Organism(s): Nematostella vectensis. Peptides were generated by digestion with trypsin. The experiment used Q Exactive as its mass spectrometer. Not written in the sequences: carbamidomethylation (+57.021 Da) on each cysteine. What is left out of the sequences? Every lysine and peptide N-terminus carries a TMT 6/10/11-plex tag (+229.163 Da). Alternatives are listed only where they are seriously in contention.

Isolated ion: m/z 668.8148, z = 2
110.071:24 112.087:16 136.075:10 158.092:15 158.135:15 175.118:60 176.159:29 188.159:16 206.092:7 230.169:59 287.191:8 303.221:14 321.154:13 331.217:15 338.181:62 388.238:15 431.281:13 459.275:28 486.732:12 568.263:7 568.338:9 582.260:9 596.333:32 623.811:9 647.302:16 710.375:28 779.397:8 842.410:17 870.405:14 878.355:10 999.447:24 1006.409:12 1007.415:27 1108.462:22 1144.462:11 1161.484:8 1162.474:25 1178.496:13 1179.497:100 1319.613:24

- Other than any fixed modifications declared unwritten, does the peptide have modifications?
  Yes: deamidation on Q7.

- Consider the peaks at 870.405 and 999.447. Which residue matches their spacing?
  The difference is 129.042, which corresponds to glutamine (Q) with deamidation, residue mass 129.043.

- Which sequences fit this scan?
  TGAHNCQ(+0.98)YR [99%]

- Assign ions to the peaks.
  imm H 110.071
imm R-NH3 112.087
imm Y 136.075
y1-NH3 158.092
y1 175.118
whole tag 230.169
a1 303.221
y2-NH3 321.154
b1 331.217
y2 338.181
b2 388.238
a3 431.281
b3 459.275
a4 568.338
b4 596.333
b5 710.375
a6 842.410
b6 870.405
y6 878.355
b7 999.447
y8 1006.409